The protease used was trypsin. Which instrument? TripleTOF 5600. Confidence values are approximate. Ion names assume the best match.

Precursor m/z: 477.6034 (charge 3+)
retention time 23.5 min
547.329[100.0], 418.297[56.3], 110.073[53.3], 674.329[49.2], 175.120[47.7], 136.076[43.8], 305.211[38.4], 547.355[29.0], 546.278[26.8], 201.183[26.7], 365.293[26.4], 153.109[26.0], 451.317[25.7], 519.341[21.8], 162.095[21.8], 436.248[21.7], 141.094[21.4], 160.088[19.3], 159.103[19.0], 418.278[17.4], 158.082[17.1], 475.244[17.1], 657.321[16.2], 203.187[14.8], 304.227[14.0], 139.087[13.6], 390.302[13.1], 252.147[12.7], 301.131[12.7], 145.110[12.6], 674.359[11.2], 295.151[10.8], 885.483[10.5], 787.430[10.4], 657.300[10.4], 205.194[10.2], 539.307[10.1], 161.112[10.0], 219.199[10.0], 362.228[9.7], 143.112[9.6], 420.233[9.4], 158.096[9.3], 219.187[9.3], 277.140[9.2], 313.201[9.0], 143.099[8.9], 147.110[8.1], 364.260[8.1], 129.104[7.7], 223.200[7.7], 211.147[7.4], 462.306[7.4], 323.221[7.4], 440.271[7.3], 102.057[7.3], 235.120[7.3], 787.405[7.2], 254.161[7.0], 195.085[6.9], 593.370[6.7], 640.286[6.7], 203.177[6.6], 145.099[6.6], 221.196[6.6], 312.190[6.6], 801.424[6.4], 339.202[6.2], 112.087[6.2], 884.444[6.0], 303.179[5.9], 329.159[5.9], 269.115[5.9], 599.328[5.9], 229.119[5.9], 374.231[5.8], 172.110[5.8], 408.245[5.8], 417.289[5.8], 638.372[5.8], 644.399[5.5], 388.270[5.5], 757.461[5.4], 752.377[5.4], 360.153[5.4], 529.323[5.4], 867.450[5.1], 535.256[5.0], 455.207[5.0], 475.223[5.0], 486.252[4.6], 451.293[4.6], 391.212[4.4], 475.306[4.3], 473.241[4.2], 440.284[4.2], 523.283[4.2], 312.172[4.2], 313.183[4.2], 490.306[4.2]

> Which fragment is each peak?
110.073 -> H immonium | 112.087 -> R-NH3 immonium | 136.076 -> Y immonium | 175.120 -> y1 | 295.151 -> y2-NH3 | 305.211 -> whole tag | 312.172 -> y2 | 329.159 -> y5-NH3++ | 339.202 -> int PLQ | 390.302 -> a1 | 418.297 -> b1 | 475.244 -> y3 | 519.341 -> a2 | 529.323 -> b2-H2O | 546.278 -> y4 | 547.329 -> b2 | 644.399 -> b3 | 657.300 -> y5-NH3 | 674.329 -> y5 | 757.461 -> b4 | 787.430 -> y6 | 867.450 -> y7-NH3

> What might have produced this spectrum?
* (itraq8)-LEPLQAYHR | 0.99

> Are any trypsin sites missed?
The peptide contains none.